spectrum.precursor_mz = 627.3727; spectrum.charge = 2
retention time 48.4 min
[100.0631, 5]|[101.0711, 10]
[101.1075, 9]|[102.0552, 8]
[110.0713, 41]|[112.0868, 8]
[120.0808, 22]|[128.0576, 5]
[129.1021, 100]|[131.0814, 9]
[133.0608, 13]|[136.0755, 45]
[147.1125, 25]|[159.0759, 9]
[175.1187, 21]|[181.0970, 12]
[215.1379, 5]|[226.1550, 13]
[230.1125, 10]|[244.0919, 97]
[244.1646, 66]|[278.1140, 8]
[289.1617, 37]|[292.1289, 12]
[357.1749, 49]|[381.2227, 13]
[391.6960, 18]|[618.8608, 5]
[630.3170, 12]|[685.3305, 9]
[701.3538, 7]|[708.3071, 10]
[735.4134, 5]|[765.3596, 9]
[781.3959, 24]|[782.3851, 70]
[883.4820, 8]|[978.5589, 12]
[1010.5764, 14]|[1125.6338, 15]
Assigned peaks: a1 (101.1075), imm(H) (110.0713), imm(F) (120.0808), y1-H2O (129.1021), y1 (147.1125), y2-H2O (226.1550), y2 (244.1646), y3 (381.2227), precursor-NH3^2+ (618.8608), y9 (978.5589), b9 (1010.5764), y10 (1125.6338)
Top candidate: KFGTINIVHPK (high, 99%)
Mods: none
Elemental formula: C59H96N16O14
Precursor mass error: +1.3 ppm
Intensity explained: 38%
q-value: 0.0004
Protein match: Phosphoserine aminotransferase (PSAT1, Q9Y617)
Location: 117-127
Taxon: Homo sapiens
Residues the ladder does not order: G3-V8

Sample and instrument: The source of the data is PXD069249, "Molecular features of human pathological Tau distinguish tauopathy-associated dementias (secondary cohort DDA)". Species: Homo sapiens. Brain homogenised, sarkosyl-insoluble fraction isolated, FASP digestion with trypsin, C18 desalting; nanoLC (120 min gradient, C18) on Q Exactive, label-free DDA with HCD. Recorded for this sample: material: brain tissue, Brodmann area 39; extract: sarkosyl-insoluble fraction; clinical group: corticobasal degeneration. The protease here was trypsin. Mass spectrometer: Q Exactive HF. Fragmentation method: HCD.